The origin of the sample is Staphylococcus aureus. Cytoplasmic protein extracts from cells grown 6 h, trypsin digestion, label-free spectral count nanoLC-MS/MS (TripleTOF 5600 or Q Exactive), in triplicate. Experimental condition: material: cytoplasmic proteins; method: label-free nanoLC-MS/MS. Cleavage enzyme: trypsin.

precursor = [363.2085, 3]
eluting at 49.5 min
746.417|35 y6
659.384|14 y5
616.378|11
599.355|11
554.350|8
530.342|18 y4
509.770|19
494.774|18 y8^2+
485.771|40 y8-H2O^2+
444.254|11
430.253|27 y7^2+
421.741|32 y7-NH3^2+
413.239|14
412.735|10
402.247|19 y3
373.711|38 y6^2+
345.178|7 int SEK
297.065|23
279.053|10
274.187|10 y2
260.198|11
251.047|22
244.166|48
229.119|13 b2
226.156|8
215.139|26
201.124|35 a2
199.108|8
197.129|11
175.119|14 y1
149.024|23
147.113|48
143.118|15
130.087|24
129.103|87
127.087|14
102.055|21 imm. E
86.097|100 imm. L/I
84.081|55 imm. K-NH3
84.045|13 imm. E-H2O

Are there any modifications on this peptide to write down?
The answer is no.

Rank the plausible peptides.
VELSEKQVR, secure, 99%